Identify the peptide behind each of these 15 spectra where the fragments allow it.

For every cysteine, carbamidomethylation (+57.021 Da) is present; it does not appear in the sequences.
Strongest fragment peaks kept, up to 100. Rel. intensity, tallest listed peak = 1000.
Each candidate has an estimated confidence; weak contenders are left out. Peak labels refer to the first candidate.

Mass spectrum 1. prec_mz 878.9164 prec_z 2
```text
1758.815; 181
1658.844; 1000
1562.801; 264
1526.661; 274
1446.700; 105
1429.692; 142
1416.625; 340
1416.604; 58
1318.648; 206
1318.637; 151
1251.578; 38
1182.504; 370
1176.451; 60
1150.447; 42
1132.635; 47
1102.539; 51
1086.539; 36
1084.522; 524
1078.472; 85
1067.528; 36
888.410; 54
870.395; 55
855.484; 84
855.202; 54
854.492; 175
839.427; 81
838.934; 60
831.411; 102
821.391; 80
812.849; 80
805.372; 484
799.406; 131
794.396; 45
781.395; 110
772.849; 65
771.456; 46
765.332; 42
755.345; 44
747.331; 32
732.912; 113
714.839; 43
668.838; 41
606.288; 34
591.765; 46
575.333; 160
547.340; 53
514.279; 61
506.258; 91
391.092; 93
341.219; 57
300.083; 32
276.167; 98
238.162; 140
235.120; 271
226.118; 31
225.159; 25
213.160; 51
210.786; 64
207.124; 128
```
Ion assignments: {"y10-H3PO4": 1084.52, "y7": 805.37, "y10": 1182.50, "y12": 1416.63, "y13-H2O": 1526.66, "int. PH": 235.12, "b8-H3PO4": 854.49, "b5": 575.33, "y12-H3PO4": 1318.64, "int. PH-CO": 207.12, "y13-H3PO4": 1446.70, "y2": 276.17, "y4": 506.26, "y13++": 772.85, "b3": 341.22, "precursor-NH3++": 870.40, "y8-H3PO4": 888.41, "a5": 547.34, "b2": 213.16, "b7": 771.46, "y10++": 591.77, "b11": 1251.58, "int. QP": 226.12}
Assignment: VLQPHPVT(ph)PSDTETR [99%]

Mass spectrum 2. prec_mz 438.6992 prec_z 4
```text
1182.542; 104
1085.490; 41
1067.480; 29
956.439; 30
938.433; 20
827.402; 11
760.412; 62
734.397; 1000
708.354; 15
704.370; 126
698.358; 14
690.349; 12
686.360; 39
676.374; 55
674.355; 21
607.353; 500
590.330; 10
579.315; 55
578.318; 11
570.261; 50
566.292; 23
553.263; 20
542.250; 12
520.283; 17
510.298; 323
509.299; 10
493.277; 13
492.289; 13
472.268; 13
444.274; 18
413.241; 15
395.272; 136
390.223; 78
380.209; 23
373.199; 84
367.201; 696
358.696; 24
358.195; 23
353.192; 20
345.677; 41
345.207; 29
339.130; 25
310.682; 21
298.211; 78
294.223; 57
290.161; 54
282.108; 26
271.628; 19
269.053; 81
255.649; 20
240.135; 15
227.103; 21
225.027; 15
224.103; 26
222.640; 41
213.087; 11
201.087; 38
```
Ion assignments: {"b9": 1182.54, "b3-H3PO4": 373.20, "y4": 570.26, "y8": 1085.49, "y7": 956.44, "y8-H2O": 1067.48, "y7-H2O": 938.43, "y5": 698.36, "b4-H3PO4": 472.27, "y6": 827.40}
Assignment: RS(ph)FVPEEEKHEER [90%]

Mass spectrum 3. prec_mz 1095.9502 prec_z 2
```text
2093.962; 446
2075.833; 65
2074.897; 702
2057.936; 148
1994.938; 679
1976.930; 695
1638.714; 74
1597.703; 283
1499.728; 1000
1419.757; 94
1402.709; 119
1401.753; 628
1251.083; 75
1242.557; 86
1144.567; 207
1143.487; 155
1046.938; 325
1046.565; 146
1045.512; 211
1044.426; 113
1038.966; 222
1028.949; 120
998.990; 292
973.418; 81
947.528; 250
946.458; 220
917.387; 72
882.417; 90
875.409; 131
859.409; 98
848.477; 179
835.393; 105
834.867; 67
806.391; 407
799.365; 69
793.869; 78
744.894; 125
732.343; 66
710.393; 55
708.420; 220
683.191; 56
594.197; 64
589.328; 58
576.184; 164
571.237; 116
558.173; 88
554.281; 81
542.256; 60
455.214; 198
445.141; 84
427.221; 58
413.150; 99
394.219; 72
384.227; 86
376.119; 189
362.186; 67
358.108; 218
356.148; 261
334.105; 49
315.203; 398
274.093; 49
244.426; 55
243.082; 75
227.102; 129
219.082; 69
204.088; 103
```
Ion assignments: {"y14-H3PO4": 1499.73, "y7": 806.39, "y3": 315.20, "precursor-H3PO4++": 1046.94, "y14": 1597.70, "int. PEE": 356.15, "y7-H3PO4": 708.42, "y9-H3PO4": 946.46, "b3-H2O": 358.11, "y10-H3PO4": 1045.51, "y11-H3PO4": 1144.57, "int. PEEV": 455.21, "b3": 376.12, "b5-H2O": 576.18, "y10": 1143.49, "y8-H3PO4": 875.41, "y9": 1044.43, "y16-H3PO4++": 859.41, "y11": 1242.56, "y4-H3PO4": 384.23, "int. PEEVV": 554.28, "y15-H3PO4++": 793.87, "b2-H2O": 243.08, "y14++": 799.37, "b5": 594.20, "int. DMS": 334.11}
Assignment: EMDMSPEEVVAS(ph)PRAS(ph)PAK [99%]

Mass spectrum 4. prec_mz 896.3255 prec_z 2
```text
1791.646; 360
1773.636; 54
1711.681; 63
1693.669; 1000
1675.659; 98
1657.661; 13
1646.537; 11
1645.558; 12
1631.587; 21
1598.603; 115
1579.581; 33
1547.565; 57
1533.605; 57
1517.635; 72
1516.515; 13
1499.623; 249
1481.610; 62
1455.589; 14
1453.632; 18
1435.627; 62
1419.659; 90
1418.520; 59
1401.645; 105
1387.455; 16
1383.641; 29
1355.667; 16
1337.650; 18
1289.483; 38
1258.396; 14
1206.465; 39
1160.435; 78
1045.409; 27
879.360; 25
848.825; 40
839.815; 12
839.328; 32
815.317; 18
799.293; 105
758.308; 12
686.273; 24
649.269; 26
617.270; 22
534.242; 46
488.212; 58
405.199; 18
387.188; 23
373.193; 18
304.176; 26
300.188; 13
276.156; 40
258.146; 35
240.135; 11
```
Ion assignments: {"precursor": 1791.65, "b10-H3PO4": 1160.44, "b12-H3PO4": 1418.52, "b4": 488.21, "b13-H3PO4": 1547.57, "y4": 534.24, "y2": 276.16, "y10-H3PO4": 1206.47, "b11-H3PO4": 1289.48, "y2-H2O": 258.15, "b9-H3PO4": 1045.41, "y5": 649.27, "y7": 879.36, "b6-H3PO4": 686.27, "y3-H2O": 387.19, "b7-H3PO4": 815.32, "y3": 405.20, "b11": 1387.46}
Assignment: RSEDES(ph)ETEDEEEK [98%]

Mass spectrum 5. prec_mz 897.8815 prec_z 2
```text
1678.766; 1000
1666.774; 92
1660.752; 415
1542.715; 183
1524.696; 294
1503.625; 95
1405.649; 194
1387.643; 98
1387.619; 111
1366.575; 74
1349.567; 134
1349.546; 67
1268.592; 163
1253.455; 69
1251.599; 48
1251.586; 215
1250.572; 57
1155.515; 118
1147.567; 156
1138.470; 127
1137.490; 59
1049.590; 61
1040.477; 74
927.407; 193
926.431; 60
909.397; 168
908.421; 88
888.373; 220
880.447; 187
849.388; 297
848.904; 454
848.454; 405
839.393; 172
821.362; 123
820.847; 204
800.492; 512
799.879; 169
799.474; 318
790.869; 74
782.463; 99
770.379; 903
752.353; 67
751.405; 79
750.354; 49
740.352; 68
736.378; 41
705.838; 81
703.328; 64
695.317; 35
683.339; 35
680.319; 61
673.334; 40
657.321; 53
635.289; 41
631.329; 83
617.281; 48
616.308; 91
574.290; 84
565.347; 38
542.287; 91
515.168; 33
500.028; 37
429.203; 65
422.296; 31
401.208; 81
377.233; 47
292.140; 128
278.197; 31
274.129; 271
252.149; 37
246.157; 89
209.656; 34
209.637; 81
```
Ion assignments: {"y8": 770.38, "precursor-H3PO4++": 848.90, "b3-H2O": 274.13, "y15++": 820.85, "y14-H3PO4": 1405.65, "b9-H3PO4": 927.41, "y15-H3PO4": 1542.72, "y9-H3PO4": 839.39, "y13-H3PO4": 1268.59, "b3": 292.14, "y11": 1138.47, "y12-H3PO4": 1155.52, "y14": 1503.63, "b5": 542.29, "y6": 616.31, "y2": 246.16, "a4": 401.21, "y11-H3PO4": 1040.48, "y13": 1366.58, "y12": 1253.46, "y13-NH3": 1349.55, "b4": 429.20, "y14-H3PO4++": 703.33, "y10-H3PO4": 926.43, "b6": 657.32, "y7": 673.33}
Assignment: GPHHLDNSS(ph)PGPGSEAR [95%]

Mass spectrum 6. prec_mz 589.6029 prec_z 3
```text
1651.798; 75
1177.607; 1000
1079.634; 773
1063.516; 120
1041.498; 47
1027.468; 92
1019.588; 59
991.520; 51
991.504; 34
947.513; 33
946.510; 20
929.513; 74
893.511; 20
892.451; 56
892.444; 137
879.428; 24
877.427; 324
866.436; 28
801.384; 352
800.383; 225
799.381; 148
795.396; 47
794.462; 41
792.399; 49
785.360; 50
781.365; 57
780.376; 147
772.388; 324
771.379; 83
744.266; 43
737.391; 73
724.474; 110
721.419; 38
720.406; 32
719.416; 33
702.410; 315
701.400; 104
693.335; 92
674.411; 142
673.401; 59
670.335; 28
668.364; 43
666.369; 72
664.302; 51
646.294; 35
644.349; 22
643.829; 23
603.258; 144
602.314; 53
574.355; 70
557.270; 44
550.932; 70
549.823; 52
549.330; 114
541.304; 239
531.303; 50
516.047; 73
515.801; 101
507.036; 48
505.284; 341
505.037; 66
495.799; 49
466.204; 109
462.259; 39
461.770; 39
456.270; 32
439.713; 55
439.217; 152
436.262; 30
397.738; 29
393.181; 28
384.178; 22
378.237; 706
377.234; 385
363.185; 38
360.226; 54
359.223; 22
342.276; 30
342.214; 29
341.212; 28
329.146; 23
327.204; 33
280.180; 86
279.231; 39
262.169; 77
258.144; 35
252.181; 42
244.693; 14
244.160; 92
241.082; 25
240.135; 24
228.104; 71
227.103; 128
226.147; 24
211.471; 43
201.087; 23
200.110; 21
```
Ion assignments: {"y9": 877.43, "y9++": 439.22, "y8": 780.38, "b5-H3PO4": 466.20, "y7": 693.34, "y12++": 602.31, "b7-H3PO4": 664.30, "b8-H3PO4": 792.40, "b7-H2O": 744.27, "y4": 462.26, "y3": 363.19, "y2-H2O": 258.14, "y13-H3PO4++": 643.83}
Assignment: STGHT(ph)PTKPSGSSVSEK [80%]; or S(ph)TGHTPTKPSGSSVSEK [5%]

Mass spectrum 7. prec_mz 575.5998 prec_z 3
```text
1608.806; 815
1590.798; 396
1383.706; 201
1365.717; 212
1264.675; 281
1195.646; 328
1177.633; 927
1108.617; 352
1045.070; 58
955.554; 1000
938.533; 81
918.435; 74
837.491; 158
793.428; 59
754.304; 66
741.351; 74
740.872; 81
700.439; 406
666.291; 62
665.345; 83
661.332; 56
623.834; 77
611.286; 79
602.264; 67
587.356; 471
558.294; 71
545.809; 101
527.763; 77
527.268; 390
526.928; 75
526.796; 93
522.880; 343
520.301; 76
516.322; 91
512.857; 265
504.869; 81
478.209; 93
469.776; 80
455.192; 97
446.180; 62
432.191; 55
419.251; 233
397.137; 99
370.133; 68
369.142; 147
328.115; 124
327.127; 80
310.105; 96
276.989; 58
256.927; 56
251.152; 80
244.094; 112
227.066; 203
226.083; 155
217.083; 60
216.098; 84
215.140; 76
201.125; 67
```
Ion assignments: {"y5": 587.36, "y6": 700.44, "y10-H2O": 1108.62, "y11-H3PO4": 1195.65, "y7++": 419.25, "b2-NH3": 227.07, "y13-H3PO4": 1383.71, "y7": 837.49, "b2-H2O": 226.08, "b3-NH3": 328.12, "b2": 244.09, "y4": 516.32, "a2": 216.10, "y8": 938.53, "b3-H2O": 327.13, "y8++": 469.78, "y9++": 520.30, "y13++": 741.35}
Assignment: QDTSS(ph)STTHLAQQLK [30%]; or QDTS(ph)SSTTHLAQQLK [30%]; or QDTSSS(ph)TTHLAQQLK [30%]

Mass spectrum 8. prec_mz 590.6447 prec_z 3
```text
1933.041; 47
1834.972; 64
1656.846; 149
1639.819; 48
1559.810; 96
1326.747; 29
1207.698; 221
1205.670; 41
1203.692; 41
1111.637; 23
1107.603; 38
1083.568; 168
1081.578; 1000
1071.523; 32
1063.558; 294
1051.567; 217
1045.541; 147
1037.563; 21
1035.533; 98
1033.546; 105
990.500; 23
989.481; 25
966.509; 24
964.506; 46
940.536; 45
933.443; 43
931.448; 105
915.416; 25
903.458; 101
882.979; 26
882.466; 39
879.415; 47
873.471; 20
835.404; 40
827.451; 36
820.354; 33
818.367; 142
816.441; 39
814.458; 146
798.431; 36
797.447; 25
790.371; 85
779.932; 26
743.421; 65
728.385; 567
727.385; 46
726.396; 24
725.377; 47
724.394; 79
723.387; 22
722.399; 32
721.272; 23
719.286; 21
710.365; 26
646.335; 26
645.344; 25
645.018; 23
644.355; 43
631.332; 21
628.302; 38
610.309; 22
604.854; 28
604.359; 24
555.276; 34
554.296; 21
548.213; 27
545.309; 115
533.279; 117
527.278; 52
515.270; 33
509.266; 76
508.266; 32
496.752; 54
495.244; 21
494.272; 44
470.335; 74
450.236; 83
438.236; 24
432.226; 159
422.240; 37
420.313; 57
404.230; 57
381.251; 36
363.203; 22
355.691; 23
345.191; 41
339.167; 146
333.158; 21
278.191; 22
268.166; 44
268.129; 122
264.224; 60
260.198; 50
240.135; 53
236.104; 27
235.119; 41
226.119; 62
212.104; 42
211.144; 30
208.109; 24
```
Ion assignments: {"y14": 1656.85, "y13": 1559.81, "y4": 470.34, "y2": 260.20, "y14-NH3": 1639.82, "y7-NH3": 835.40, "b5": 555.28, "b9-NH3++": 515.27, "b2": 211.14, "y14-H3PO4++": 779.93, "y8": 989.48, "y12++": 723.39, "y8++": 495.24}
Assignment: IPNTELIHQSS(ph)PLLK [75%]; or IPNTELIHQS(ph)SPLLK [15%]

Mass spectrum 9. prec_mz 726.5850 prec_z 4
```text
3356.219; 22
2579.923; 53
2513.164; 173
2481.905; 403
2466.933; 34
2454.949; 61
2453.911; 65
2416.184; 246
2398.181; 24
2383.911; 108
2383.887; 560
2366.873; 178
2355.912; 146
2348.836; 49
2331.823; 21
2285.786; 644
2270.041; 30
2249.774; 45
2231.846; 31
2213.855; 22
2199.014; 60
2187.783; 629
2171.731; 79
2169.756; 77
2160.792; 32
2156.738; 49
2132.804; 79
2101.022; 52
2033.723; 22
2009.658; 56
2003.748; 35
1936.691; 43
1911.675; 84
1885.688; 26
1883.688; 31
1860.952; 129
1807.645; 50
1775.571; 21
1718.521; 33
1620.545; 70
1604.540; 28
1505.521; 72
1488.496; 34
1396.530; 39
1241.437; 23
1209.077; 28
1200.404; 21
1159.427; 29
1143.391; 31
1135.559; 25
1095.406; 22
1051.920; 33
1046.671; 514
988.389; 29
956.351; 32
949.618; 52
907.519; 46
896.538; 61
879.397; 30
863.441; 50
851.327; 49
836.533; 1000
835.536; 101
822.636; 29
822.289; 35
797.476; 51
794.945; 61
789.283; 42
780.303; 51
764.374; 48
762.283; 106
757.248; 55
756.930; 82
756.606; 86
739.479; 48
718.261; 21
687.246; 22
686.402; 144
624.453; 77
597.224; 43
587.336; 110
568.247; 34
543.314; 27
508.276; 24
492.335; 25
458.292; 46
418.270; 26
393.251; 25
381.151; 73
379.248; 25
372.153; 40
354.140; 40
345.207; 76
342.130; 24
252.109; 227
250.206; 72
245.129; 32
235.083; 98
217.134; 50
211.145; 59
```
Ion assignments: {"y23-H3PO4": 2416.18, "y17": 1860.95, "y20": 2199.01, "y20-H3PO4": 2101.02, "y8": 907.52, "b5-H2O": 372.15, "y21": 2270.04, "y22++": 1209.08, "y3": 393.25, "y4": 508.28}
Assignment: TGSGSPFAGNS(ph)PAREGEQDAASLKDVFK [50%]; or TGSGS(ph)PFAGNSPAREGEQDAASLKDVFK [30%]; or T(ph)GSGSPFAGNSPAREGEQDAASLKDVFK [5%]

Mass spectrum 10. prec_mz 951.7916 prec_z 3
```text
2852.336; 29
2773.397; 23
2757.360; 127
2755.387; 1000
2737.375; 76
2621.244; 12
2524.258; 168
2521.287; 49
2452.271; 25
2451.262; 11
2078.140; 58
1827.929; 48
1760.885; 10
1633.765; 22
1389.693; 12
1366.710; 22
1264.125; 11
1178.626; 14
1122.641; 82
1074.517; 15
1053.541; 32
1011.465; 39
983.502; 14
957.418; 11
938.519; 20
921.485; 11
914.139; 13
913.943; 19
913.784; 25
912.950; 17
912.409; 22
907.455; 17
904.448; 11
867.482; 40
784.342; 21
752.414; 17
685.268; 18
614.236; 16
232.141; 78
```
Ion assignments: {"b22-H3PO4": 2524.26, "y10": 1122.64, "y2": 232.14, "y18": 2078.14, "y22-H2O": 2521.29, "y21": 2452.27, "y12": 1366.71, "b14-H3PO4": 1633.77, "y8": 938.52, "b12-H3PO4": 1389.69, "y8-NH3": 921.49}
Assignment: S(ph)FSMQDLTLIRDEDALPLQRPDGR [60%]; or SFS(ph)MQDLTLIRDEDALPLQRPDGR [30%]

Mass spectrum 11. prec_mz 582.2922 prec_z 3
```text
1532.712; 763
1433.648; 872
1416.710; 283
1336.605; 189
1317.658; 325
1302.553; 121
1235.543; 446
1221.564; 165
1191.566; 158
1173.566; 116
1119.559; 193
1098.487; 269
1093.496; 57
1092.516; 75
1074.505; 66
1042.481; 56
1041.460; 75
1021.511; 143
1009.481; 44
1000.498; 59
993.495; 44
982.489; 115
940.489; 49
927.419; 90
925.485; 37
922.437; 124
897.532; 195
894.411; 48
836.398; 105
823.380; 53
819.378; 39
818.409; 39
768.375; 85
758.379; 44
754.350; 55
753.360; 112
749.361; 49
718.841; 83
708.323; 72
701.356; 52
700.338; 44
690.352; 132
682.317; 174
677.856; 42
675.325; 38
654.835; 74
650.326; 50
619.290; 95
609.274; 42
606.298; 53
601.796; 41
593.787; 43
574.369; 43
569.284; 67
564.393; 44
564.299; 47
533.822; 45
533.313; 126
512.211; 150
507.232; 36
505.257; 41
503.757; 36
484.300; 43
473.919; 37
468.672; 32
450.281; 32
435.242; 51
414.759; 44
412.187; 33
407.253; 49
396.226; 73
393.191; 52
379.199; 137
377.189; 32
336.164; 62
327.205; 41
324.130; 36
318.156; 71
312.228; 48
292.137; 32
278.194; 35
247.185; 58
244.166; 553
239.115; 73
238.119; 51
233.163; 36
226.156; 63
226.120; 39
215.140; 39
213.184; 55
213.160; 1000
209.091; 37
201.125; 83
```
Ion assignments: {"b2": 213.16, "y14": 1433.65, "y15": 1532.71, "y2": 244.17, "y12": 1235.54, "y11": 1098.49, "y13": 1336.61, "y6": 682.32, "y4": 512.21, "y7": 753.36, "y9": 927.42, "y10": 1041.46, "int. TH": 239.12, "y14-H2O++": 708.32, "y12-H3PO4++": 569.28, "y2-H2O": 226.16, "y11-H3PO4": 1000.50, "int. PTHG": 393.19, "b3": 312.23, "y12-H2O++": 609.27, "y3-H3PO4": 327.21, "int. PTHGN": 507.23, "y8-NH3++": 412.19}
Assignment: LVVPTHGNSSAAVST(ph)PK [75%]; or LVVPTHGNSSAAVS(ph)TPK [25%]

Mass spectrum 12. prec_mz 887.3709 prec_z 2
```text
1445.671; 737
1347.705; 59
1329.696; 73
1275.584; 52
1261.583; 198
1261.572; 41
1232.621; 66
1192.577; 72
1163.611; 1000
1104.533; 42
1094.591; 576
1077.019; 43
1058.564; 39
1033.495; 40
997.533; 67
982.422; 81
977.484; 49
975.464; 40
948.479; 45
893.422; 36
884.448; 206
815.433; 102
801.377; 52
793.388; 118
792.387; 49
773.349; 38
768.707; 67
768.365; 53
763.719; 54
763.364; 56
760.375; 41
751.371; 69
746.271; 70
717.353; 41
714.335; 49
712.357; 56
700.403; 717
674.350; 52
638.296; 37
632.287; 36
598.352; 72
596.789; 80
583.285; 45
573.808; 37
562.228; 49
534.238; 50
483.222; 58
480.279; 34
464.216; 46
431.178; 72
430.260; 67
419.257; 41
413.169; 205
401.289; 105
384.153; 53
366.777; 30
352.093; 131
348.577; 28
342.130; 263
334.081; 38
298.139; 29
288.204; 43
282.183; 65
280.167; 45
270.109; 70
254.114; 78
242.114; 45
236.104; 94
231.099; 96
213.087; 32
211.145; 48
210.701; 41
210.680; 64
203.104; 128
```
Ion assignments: {"y13-H3PO4": 1445.67, "y6": 700.40, "y10-H3PO4": 1094.59, "y8-H3PO4": 884.45, "y11-H3PO4": 1261.58, "int. PSS(ph)": 352.09, "a2": 203.10, "y3": 401.29, "y7": 815.43, "b2": 231.10, "y8": 982.42, "y10++": 596.79, "y10": 1192.58, "y9-H3PO4": 997.53, "int. PSS(ph)PL": 562.23, "int. PL": 211.15, "y2": 288.20, "int. PSS(ph)-H2O": 334.08, "b2-H2O": 213.09}
Assignment: TEPSS(ph)PLS(ph)DPSDIIR [95%]

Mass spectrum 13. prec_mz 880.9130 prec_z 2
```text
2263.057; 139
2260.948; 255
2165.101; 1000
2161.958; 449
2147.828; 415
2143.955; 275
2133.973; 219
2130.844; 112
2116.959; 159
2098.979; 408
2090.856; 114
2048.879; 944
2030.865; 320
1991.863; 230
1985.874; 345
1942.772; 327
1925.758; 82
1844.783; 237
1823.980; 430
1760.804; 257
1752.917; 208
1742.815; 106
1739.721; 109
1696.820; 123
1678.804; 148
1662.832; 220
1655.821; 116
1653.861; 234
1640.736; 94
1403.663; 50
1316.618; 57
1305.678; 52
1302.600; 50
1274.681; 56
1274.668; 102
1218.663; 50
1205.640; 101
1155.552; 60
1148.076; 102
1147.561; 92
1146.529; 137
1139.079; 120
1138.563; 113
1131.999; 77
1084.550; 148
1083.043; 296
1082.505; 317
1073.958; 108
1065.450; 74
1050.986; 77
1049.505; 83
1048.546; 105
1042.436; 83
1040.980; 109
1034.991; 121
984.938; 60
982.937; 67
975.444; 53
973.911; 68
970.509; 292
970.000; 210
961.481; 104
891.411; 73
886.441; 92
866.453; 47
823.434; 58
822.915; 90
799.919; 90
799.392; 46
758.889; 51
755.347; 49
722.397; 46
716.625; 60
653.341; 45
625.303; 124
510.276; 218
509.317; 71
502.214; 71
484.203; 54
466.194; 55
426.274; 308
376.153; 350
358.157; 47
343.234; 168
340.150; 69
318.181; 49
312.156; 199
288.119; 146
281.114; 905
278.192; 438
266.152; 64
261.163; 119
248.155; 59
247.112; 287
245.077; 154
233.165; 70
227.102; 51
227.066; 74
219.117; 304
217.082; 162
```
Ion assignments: {"y4-H3PO4": 426.27, "y3": 343.23, "a2": 217.08, "b2": 245.08, "y9": 1146.53, "y9-H3PO4": 1048.55, "b2-H2O": 227.07, "b5": 502.21, "b3-H2O": 340.15, "y11": 1316.62, "b5-H2O": 484.20, "y12-H3PO4": 1305.68, "y12": 1403.66, "y11-H3PO4": 1218.66, "b3": 358.16, "y12-H3PO4++": 653.34}
Assignment: EDLSGIAEM(ox)FKT(ph)PVK [90%]

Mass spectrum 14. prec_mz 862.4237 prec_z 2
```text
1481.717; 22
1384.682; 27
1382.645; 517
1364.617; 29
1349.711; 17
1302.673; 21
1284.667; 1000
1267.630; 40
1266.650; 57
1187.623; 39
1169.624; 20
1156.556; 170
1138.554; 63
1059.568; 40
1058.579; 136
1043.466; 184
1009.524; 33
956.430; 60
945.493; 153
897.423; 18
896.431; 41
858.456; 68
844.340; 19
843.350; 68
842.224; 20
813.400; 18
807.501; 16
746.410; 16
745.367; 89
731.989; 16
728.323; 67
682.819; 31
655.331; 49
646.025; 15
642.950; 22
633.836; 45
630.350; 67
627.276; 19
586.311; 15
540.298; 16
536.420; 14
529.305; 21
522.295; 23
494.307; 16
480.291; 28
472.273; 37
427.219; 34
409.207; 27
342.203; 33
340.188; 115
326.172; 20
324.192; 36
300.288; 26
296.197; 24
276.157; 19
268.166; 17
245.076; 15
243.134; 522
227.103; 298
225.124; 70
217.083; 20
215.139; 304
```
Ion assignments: {"y12-H3PO4": 1284.67, "b2": 243.13, "y12": 1382.65, "a2": 215.14, "int. PE": 227.10, "y9": 1043.47, "y10": 1156.56, "y9-H3PO4": 945.49, "y10-H3PO4": 1058.58, "int. PEL": 340.19, "y7-H3PO4": 745.37, "b2-H2O": 225.12, "y7": 843.35, "y8-H3PO4": 858.46, "y6": 728.32, "y6-H3PO4": 630.35, "y8": 956.43, "int. PELSLD": 655.33, "y11-H3PO4": 1187.62, "y4-H3PO4": 472.27, "b3-H2O": 324.19, "int. PELS": 427.22, "b3": 342.20, "y12-H2O++": 682.82, "y13": 1481.72, "int. VPE": 326.17, "int. DT": 217.08, "y2": 276.16, "y5": 627.28}
Assignment: ELVPELSLDTGT(ph)LEK [98%]

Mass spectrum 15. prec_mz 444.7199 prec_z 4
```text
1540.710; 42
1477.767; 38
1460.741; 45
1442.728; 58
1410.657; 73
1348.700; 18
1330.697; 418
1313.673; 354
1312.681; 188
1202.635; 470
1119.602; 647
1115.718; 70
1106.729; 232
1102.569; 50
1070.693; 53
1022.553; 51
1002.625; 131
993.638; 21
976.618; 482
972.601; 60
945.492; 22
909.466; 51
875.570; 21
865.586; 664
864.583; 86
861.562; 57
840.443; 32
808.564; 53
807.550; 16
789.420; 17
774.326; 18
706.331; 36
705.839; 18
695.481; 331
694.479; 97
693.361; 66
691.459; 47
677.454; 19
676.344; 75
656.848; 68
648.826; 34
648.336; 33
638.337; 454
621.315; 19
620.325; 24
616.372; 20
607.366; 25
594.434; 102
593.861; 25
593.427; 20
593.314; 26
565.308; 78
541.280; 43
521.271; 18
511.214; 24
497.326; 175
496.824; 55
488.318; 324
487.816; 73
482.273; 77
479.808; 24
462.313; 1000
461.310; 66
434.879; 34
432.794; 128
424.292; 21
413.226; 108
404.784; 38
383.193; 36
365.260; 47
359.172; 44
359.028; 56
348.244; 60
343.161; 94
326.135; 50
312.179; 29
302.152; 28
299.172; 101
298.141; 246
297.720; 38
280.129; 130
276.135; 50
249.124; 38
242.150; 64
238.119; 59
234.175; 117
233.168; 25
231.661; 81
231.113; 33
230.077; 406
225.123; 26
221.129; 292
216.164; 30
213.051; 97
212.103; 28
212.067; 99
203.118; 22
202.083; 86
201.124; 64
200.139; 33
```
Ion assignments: {"y9": 1119.60, "y10-H3PO4": 1202.64, "y5": 638.34, "y11-H3PO4": 1330.70, "y3": 413.23, "int. PLRD": 482.27, "y11-H2O": 1410.66, "b2": 201.12, "y7": 909.47, "y8": 1022.55, "y9-NH3": 1102.57, "y4": 541.28, "y12-H3PO4": 1477.77, "y11-NH3++": 706.33, "y2": 312.18, "y5-H2O": 620.33, "y5-NH3": 621.32, "y11-H2O++": 705.84}
Assignment: VTFQT(ph)PLRDPQTHR [98%]

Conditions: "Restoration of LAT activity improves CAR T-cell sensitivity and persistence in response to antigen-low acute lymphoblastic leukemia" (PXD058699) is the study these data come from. Organism of origin: Homo sapiens. Proteolysis was carried out with trypsin. Measurements were performed with Q Exactive HF-X as the instrument. Note that fragments of known charge are reported as if singly charged.